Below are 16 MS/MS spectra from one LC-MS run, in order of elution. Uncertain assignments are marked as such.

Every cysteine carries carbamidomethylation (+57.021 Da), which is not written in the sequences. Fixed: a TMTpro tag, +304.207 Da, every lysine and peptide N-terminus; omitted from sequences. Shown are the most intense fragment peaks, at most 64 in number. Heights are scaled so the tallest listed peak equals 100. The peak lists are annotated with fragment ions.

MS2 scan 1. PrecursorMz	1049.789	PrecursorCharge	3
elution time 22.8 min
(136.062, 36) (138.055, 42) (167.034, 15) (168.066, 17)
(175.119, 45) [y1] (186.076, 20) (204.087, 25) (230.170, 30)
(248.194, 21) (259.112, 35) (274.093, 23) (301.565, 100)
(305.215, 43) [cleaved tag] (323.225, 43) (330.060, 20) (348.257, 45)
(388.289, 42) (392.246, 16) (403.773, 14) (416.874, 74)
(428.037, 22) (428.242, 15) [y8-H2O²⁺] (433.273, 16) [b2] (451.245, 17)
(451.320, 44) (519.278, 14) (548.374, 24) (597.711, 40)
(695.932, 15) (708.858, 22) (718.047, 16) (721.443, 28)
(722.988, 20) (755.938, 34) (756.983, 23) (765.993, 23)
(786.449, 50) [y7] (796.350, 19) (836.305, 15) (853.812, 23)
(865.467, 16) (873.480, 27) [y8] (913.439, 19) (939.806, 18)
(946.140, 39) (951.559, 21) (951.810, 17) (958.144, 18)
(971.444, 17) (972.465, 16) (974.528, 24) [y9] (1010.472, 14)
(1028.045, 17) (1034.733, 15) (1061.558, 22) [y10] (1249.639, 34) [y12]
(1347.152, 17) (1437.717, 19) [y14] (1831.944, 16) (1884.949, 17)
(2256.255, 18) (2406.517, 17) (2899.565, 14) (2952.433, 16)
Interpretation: GASRS(+79.97)S(+79.97)S(+79.97)PGAGGGHSTSTSTSPATTLQR
Reliability: 35%
Close rivals: GAS(+79.97)RSS(+79.97)S(+79.97)PGAGGGHSTSTSTSPATTLQR - 25%; GAS(+79.97)RS(+79.97)SS(+79.97)PGAGGGHSTSTSTSPATTLQR - 15%; GAS(+79.97)RS(+79.97)S(+79.97)SPGAGGGHSTSTSTSPATTLQR - 5%; something unlisted - 20%

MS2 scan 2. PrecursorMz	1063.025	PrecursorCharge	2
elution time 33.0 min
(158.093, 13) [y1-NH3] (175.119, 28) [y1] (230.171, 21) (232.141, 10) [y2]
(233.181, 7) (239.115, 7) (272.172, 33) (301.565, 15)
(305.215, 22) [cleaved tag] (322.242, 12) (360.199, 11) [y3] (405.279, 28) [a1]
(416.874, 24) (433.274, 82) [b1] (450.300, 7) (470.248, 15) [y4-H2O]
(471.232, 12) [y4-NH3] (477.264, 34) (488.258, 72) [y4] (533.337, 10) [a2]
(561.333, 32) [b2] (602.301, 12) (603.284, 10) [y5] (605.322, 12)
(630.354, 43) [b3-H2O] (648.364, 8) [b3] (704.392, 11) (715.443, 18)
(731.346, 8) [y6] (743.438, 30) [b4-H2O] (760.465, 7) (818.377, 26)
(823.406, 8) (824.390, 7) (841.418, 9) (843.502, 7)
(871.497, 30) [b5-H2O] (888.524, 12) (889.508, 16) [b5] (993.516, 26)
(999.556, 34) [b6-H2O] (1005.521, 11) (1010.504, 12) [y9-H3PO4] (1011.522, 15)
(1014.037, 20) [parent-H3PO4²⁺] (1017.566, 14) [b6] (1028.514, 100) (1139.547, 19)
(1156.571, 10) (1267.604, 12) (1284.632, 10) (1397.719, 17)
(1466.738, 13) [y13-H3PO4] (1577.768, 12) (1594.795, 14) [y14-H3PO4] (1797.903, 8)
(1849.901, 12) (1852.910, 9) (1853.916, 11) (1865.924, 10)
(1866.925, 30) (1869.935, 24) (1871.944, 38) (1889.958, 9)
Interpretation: QQSLQQPLS(+79.97)QN(+0.98)QQGR
Reliability: 85%
Close rivals: something unlisted - 15%
Modifications: phosphorylation on S9 and deamidation on N11

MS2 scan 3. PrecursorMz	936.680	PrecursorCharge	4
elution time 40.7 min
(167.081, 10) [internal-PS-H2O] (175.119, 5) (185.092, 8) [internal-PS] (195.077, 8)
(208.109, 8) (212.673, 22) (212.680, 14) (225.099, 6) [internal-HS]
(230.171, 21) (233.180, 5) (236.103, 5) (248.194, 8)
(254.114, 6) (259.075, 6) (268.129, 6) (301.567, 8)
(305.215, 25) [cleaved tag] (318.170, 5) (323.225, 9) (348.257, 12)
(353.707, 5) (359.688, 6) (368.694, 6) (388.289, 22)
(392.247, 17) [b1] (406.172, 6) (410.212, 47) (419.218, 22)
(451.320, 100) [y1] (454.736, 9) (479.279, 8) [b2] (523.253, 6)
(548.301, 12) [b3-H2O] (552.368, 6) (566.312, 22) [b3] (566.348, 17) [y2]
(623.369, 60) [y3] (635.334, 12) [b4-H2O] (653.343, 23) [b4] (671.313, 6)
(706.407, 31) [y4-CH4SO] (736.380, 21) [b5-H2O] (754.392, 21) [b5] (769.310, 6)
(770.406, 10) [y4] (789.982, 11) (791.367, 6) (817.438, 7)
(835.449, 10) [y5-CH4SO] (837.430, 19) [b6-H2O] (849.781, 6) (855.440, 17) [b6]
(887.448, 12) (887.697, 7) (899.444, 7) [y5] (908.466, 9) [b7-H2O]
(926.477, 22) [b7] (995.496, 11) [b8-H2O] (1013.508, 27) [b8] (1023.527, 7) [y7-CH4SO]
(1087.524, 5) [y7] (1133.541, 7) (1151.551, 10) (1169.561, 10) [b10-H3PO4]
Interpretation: SSSSTTASSS(+79.97)PSTVVHSAHSEAADSTEM(+15.99)GDK selected as M+1
Reliability: 60%
Close rivals: SSSSTTASSSPSTVVHSAHS(+79.97)EAADSTEM(+15.99)GDK selected as M+1 - 10%; SSSSTTASS(+79.97)SPSTVVHSAHSEAADSTEM(+15.99)GDK selected as M+1 - 10%; SSSSTTASSSPSTVVHS(+79.97)AHSEAADSTEM(+15.99)GDK selected as M+1 - 10%; something unlisted - 10%

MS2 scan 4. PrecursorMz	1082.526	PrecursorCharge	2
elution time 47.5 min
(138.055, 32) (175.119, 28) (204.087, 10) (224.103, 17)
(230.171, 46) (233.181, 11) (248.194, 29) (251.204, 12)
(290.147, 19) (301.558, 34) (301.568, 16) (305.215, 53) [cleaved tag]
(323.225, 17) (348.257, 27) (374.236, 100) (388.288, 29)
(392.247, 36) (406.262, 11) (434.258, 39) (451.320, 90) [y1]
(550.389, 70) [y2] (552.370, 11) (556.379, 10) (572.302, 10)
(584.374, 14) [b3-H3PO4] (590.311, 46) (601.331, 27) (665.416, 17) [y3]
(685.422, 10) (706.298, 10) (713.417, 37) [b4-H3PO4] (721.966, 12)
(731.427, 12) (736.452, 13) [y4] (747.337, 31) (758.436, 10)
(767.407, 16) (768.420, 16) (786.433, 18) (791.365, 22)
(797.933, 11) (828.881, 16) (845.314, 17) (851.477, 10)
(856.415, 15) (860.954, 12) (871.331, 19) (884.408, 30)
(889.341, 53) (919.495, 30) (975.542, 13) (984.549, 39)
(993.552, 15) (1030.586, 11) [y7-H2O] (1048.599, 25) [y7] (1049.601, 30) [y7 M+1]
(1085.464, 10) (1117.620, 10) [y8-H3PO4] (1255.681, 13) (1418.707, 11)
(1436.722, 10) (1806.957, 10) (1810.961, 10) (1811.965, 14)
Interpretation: S(+79.97)PLEHS(+79.97)PSQADVK selected as M+1
Reliability: 99%
Modifications: phosphorylation on S1 and phosphorylation on S6

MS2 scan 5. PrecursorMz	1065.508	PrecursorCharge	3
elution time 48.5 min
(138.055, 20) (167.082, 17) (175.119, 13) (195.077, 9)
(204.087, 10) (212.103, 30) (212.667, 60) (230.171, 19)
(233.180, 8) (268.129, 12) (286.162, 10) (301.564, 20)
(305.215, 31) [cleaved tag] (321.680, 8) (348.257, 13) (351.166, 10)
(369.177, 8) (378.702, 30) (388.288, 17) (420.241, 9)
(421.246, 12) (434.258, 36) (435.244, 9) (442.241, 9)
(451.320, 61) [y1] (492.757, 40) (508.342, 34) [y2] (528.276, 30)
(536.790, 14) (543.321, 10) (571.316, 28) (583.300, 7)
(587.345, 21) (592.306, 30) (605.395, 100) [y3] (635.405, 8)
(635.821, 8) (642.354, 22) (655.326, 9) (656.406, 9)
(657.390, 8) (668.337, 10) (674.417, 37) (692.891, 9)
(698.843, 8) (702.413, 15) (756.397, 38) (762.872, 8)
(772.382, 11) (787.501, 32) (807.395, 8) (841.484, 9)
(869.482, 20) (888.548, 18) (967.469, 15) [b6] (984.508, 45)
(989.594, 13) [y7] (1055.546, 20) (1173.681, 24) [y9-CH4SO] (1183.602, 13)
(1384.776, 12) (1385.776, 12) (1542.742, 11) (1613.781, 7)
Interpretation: LDSSEMDHSENEDYTM(+15.99)SSPLPGK selected as M+1
Reliability: 45%
Close rivals: something unlisted - 55%

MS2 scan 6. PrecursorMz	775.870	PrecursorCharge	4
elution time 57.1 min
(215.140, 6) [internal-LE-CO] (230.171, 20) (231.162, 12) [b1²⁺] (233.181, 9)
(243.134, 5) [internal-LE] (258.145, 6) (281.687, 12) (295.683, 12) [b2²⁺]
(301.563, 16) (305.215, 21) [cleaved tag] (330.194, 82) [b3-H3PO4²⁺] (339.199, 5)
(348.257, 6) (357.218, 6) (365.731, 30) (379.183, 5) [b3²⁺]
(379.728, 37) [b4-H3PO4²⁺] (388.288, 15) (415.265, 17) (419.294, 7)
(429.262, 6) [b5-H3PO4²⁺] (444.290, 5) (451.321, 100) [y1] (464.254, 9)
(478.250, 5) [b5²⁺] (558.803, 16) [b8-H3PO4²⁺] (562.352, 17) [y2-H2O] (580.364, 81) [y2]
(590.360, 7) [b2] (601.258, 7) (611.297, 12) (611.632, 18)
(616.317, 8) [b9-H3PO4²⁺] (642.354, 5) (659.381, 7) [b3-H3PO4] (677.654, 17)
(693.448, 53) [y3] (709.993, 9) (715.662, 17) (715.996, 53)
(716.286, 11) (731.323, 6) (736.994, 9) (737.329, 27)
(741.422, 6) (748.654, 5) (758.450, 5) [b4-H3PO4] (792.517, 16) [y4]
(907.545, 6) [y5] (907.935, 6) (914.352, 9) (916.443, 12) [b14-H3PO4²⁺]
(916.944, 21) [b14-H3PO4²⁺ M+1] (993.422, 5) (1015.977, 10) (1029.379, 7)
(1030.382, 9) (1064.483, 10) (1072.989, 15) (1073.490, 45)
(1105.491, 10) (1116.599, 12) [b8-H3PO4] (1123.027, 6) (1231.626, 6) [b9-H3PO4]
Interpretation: RES(+79.97)VVSGDDRAEEDM(+15.99)DDVLEK selected as M+2
Reliability: 99%
Modifications: phosphorylation on S3 and oxidation on M15 | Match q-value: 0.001

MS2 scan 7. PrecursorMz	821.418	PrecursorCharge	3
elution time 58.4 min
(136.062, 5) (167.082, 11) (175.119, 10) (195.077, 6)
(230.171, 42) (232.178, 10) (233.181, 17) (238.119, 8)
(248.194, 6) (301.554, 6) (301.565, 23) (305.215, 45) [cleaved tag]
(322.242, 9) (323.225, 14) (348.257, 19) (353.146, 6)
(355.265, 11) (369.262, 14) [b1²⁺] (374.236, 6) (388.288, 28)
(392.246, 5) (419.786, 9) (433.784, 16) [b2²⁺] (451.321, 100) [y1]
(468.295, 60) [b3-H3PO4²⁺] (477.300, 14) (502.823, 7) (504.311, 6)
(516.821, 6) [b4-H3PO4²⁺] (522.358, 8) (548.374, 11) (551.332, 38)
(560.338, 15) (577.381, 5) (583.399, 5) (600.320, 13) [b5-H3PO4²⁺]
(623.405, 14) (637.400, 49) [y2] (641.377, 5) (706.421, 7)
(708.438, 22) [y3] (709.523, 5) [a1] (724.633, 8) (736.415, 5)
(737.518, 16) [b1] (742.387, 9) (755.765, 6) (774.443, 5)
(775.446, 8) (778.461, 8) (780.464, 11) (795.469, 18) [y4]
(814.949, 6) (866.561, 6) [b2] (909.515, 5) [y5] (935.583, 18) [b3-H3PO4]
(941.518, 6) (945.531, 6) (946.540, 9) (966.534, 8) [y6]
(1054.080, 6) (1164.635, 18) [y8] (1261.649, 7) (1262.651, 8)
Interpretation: KES(+79.97)PS(+79.97)PTGNSAWK selected as M+1
Reliability: 98%
Modifications: phosphorylation on S3 and phosphorylation on S5

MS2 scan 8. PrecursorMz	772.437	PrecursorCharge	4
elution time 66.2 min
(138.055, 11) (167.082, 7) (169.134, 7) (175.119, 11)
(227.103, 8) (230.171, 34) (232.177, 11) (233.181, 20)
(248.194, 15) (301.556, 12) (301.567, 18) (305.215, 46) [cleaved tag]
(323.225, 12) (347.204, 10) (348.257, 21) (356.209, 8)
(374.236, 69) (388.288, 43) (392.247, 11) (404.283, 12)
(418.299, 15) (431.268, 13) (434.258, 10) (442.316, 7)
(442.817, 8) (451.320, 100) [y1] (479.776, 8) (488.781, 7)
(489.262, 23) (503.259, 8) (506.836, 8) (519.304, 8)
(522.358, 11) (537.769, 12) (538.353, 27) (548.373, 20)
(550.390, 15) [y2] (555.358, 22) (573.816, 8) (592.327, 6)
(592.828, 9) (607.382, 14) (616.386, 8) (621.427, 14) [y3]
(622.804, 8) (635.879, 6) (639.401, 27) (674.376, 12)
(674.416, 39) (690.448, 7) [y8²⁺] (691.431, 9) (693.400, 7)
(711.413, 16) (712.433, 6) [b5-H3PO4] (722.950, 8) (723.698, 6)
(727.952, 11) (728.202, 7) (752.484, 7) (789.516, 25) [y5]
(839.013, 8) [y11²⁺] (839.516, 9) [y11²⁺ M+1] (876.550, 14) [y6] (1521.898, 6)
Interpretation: S(+79.97)PAAVKS(+79.97)PAEAKSPAAVK selected as M+1
Reliability: 90%
Modifications: phosphorylation on S1 and phosphorylation on S7 | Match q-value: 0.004

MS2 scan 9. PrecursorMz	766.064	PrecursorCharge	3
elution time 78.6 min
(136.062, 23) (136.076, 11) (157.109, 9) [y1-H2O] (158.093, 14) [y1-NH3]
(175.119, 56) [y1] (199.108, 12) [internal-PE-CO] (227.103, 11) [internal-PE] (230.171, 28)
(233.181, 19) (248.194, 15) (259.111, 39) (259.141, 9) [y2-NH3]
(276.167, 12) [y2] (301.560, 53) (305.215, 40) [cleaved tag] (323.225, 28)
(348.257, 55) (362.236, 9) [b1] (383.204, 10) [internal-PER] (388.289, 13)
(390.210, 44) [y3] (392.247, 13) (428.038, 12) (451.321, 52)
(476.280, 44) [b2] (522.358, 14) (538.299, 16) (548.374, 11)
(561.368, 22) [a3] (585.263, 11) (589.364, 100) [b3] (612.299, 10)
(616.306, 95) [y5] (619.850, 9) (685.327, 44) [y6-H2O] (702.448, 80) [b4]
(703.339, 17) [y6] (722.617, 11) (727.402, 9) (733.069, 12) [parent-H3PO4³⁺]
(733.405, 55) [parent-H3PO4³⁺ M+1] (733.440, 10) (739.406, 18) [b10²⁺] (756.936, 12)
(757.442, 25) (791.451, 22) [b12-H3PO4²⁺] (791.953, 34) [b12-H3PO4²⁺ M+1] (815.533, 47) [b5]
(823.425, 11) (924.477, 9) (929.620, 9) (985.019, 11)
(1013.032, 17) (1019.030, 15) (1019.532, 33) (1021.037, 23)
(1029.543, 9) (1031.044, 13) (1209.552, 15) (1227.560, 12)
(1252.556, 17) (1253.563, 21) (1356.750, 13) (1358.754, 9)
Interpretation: GNIILIPERS(+79.97)N(+0.98)SPENTR selected as M+1
Reliability: 85%
Close rivals: something unlisted - 15%
Modifications: phosphorylation on S10 and deamidation on N11

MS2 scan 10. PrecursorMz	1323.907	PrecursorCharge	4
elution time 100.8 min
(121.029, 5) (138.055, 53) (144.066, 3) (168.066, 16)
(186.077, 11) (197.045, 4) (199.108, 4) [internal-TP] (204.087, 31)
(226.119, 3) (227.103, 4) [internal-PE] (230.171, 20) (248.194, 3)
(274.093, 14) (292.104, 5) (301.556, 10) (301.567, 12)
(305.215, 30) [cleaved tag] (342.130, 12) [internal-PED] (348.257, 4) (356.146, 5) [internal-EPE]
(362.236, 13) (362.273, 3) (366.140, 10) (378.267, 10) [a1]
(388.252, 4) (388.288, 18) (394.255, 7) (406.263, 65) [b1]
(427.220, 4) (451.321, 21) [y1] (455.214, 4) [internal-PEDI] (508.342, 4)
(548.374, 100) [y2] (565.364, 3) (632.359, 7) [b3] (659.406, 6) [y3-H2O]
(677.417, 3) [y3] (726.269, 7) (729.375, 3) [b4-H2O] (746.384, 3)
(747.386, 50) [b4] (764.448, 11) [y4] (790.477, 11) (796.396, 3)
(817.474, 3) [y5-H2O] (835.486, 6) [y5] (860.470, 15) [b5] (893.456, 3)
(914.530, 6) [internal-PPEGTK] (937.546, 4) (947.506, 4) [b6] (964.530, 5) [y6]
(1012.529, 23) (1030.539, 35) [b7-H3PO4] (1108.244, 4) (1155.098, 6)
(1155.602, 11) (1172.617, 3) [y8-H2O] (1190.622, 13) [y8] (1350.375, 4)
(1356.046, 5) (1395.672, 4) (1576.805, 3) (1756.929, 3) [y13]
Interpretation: TPEDIST(+79.97)PPEGTKPCLQTPVTSERGS(+79.97)PIVQEPEEASEPK selected as M+2
Reliability: 30%
Close rivals: TPEDIST(+79.97)PPEGTKPCLQT(+79.97)PVTSERGSPIVQEPEEASEPK selected as M+2 - 25%; TPEDIST(+79.97)PPEGTKPCLQTPVTS(+79.97)ERGSPIVQEPEEASEPK selected as M+2 - 10%; TPEDIST(+79.97)PPEGT(+79.97)KPCLQTPVTSERGSPIVQEPEEASEPK selected as M+2 - 5%; something unlisted - 30%

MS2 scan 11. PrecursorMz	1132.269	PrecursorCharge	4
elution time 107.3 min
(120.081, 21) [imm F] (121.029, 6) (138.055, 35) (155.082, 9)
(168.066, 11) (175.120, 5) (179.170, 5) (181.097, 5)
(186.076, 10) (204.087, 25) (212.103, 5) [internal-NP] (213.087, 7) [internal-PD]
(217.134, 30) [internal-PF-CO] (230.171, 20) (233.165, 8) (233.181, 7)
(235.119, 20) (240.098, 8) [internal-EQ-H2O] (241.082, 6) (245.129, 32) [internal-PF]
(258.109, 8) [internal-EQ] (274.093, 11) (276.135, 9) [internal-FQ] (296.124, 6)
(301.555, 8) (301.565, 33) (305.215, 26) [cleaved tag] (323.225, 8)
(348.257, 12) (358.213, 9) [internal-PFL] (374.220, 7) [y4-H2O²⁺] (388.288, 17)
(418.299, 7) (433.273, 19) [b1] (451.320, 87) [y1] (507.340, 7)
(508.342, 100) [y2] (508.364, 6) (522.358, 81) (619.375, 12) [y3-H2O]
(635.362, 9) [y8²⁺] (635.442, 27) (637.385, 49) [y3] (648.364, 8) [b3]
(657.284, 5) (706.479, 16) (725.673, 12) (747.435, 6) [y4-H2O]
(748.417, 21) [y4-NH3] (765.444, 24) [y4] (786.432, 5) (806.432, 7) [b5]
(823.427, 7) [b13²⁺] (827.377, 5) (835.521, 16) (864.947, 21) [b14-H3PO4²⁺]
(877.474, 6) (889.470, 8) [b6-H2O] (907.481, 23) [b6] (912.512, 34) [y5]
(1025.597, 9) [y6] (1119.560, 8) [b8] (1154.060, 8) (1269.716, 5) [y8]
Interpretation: QSQGTTPDTTPART(+79.97)PTEEGT(+79.97)PTS(+79.97)EQNPFLFQEGK
Reliability: 20%
Close rivals: QSQGTTPDTTPART(+79.97)PT(+79.97)EEGT(+79.97)PTSEQNPFLFQEGK - 15%; QSQGTTPDTTPART(+79.97)PTEEGT(+79.97)PT(+79.97)SEQNPFLFQEGK - 15%; something unlisted - 50%

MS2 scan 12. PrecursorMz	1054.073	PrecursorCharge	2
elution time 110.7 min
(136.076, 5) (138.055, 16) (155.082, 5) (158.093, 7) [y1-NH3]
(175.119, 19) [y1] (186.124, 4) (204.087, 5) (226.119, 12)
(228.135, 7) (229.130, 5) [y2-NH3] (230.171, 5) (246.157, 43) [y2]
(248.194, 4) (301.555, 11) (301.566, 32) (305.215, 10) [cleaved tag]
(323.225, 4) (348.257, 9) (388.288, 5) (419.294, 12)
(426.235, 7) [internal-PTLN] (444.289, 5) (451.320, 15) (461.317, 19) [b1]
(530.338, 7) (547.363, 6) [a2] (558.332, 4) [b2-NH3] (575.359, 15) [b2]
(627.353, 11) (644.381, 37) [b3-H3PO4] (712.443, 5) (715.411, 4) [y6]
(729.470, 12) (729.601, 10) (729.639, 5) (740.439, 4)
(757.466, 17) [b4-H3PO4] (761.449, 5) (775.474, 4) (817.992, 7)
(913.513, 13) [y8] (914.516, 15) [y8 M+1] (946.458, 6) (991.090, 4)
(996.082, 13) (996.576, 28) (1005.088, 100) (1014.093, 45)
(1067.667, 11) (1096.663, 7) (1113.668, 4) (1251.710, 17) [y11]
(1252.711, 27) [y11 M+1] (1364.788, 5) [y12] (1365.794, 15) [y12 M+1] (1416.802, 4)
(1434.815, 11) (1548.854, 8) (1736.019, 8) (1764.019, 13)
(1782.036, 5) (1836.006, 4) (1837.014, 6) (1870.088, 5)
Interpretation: RNS(+79.97)LPQIPTLNLEAR selected as M+1
Reliability: 90%
Modifications: phosphorylation on S3

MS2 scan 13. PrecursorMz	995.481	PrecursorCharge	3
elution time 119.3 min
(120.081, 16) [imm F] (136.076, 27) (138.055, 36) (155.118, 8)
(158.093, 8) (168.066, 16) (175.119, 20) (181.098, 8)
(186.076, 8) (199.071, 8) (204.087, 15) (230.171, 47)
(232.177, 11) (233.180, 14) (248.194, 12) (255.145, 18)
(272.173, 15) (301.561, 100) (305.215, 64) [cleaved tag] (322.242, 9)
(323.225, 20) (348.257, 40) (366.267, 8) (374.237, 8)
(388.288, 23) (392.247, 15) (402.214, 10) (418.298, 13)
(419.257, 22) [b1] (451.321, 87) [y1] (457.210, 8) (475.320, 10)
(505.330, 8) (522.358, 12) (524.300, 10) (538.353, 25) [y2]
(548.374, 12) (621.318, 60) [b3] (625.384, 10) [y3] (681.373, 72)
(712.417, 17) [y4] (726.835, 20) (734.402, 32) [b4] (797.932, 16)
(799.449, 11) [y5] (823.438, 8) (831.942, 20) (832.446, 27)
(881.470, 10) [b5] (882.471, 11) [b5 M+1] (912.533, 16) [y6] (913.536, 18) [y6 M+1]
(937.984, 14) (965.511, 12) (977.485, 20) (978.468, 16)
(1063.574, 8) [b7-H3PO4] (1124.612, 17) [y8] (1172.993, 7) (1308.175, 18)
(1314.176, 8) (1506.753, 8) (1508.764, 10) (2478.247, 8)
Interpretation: NSDLFT(+79.97)VLSRSSS(+79.97)PDLSSSSK selected as M+2
Reliability: 45%
Close rivals: NSDLFT(+79.97)VLS(+79.97)RSSSPDLSSSSK selected as M+2 - 15%; NSDLFT(+79.97)VLSRSS(+79.97)SPDLSSSSK selected as M+2 - 10%; NSDLFT(+79.97)VLSRS(+79.97)SSPDLSSSSK selected as M+2 - 10%; something unlisted - 20%

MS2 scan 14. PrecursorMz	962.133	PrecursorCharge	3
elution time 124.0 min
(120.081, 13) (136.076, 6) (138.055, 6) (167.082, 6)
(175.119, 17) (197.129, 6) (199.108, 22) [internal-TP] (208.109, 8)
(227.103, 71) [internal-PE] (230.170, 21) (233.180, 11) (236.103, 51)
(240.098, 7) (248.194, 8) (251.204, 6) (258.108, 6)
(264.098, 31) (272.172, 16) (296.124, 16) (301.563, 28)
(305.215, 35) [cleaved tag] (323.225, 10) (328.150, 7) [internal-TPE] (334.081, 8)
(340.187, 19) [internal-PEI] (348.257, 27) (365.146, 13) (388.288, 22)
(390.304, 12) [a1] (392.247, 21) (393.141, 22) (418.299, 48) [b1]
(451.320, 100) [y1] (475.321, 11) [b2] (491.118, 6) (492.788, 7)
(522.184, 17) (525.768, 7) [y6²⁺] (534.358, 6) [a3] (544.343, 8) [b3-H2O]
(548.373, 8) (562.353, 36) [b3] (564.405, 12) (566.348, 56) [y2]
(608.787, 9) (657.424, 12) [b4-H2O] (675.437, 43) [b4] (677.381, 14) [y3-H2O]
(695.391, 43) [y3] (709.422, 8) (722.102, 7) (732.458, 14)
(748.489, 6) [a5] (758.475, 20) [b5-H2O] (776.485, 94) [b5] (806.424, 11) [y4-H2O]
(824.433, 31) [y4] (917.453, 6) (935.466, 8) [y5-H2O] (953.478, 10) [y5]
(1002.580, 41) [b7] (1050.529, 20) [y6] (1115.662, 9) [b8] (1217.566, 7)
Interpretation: LGSLTPEIVST(+79.97)PSS(+79.97)PEEEDK selected as M+1
Reliability: 35%
Close rivals: LGSLTPEIVS(+79.97)T(+79.97)PSSPEEEDK selected as M+1 - 20%; LGSLTPEIVS(+79.97)TPSS(+79.97)PEEEDK selected as M+1 - 15%; LGSLTPEIVSTPS(+79.97)S(+79.97)PEEEDK selected as M+1 - 10%; something unlisted - 20%

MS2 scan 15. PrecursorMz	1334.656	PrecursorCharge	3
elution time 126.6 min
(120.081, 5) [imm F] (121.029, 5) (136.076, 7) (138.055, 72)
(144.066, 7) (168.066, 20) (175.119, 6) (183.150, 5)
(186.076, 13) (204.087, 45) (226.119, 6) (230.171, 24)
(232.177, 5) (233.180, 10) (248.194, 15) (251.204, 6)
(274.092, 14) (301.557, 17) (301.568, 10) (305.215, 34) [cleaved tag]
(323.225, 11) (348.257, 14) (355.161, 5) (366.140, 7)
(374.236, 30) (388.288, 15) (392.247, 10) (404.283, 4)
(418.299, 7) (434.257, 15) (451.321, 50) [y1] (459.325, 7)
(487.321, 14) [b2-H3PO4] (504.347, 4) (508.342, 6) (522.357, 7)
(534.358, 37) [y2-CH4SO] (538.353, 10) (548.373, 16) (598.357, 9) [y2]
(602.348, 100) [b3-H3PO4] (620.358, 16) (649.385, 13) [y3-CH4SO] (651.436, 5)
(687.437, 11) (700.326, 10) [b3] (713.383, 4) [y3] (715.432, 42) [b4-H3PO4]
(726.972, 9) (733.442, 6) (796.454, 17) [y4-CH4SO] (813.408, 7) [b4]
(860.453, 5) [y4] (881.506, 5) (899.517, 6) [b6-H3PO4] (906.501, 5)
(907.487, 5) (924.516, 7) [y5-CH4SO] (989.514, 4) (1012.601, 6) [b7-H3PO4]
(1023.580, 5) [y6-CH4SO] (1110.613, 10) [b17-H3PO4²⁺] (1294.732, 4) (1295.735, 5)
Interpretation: S(+79.97)LDLPSIGGSSVGKEDSEDALS(+79.97)VQFDM(+15.99)K selected as M+2
Reliability: 35%
Close rivals: S(+79.97)LDLPSIGGS(+79.97)SVGKEDSEDALSVQFDM(+15.99)K selected as M+2 - 20%; S(+79.97)LDLPSIGGSS(+79.97)VGKEDSEDALSVQFDM(+15.99)K selected as M+2 - 15%; S(+79.97)LDLPSIGGSSVGKEDS(+79.97)EDALSVQFDM(+15.99)K selected as M+2 - 15%

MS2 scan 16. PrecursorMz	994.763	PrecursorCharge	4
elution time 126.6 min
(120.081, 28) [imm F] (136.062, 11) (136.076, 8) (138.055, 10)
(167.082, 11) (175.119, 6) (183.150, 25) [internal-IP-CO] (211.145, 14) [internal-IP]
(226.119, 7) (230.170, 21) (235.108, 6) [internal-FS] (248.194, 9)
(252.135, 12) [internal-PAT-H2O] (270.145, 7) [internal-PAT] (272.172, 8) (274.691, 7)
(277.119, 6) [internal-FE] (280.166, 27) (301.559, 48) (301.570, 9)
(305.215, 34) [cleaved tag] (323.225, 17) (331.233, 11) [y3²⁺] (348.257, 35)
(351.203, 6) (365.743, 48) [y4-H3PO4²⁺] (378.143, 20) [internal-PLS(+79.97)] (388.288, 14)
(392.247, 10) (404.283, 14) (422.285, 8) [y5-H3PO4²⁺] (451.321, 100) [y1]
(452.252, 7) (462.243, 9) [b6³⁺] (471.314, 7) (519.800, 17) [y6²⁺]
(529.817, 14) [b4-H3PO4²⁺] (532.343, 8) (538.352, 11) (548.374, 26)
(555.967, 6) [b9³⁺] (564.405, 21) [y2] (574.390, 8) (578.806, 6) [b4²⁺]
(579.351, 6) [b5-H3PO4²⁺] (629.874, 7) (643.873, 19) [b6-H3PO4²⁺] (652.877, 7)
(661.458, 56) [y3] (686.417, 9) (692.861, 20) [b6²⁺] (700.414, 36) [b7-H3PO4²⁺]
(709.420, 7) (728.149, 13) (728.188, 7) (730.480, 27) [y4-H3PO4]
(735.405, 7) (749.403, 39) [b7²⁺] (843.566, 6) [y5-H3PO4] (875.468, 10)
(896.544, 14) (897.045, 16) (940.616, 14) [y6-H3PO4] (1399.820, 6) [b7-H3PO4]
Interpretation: HKS(+79.97)DVEIPATVTAFSFEDDSAPLS(+79.97)PLK selected as M+2
Reliability: 90%
Modifications: phosphorylation on S3 and phosphorylation on S24 | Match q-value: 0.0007

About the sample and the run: Sample source (organism): Mus musculus. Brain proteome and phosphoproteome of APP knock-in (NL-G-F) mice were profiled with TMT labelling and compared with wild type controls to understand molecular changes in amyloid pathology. Experimental condition: material: brain. The protease used was trypsin. Mass spectrometer: Q Exactive HF. Fragmentation method: HCD.